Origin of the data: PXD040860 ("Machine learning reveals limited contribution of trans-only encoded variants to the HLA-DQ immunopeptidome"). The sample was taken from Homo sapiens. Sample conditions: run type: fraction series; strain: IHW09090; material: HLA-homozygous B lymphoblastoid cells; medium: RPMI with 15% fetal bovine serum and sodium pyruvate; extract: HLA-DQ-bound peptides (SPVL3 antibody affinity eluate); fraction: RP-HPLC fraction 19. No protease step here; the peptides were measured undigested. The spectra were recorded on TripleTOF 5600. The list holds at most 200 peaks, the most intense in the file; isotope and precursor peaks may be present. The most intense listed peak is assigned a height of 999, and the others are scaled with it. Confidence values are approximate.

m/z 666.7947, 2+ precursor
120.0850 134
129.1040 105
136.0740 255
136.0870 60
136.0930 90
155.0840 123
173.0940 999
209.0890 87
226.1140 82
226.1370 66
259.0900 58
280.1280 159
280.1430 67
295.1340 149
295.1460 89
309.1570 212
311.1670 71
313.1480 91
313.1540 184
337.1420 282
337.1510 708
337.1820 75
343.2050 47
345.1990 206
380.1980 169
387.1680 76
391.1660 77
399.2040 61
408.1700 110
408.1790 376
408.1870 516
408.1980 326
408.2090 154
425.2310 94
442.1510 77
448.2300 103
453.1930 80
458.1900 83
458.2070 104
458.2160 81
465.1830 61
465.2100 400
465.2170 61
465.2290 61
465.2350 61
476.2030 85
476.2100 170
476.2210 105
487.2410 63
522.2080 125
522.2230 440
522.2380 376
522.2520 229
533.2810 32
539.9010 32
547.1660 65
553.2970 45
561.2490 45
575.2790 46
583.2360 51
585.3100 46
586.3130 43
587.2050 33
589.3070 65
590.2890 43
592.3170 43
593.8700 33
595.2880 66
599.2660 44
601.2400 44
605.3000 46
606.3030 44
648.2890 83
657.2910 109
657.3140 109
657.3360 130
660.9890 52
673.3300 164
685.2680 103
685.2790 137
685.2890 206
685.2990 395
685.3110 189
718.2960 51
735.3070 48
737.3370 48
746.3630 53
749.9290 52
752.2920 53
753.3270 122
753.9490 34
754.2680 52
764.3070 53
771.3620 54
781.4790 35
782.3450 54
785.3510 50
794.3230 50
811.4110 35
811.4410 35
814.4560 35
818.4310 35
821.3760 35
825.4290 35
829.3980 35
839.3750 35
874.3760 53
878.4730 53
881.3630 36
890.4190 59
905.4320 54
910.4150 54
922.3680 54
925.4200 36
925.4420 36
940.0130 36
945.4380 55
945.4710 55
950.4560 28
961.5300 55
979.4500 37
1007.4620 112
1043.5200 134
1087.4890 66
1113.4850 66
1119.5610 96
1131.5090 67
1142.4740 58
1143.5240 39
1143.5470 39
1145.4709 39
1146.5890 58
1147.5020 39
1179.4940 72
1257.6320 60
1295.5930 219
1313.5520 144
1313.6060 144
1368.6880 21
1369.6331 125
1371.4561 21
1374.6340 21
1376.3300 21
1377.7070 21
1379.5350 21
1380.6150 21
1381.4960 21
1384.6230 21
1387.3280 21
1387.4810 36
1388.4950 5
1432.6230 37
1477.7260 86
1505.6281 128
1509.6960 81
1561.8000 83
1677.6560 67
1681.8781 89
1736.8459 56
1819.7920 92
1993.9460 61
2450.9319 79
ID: [Gln->pyro-Glu]-QPAGAGGYPGASYPG 99%
Modified residues: cyclisation to pyroglutamate on the N-terminus; Calculated mass: 1331.5782 Da; Share of listed intensity explained: 29%; Protein match: Galectin-3 (LGALS3, P17931); Location: 29-43; Residues whose order the peaks leave open: Q1-P2, S12-Y13, P14-G15
Fragment assignments:
136.07 imm. Y
173.09 y2
209.09 b2
280.13 b3
309.16 a4
337.15 b4
391.17 b5-NH3
408.19 b5
465.21 b6
476.21 y5-H2O
522.24 b7
648.29 y7
685.30 b8
782.35 b9
839.38 b10
910.42 b11
925.42 y10
1142.47 b13-H2O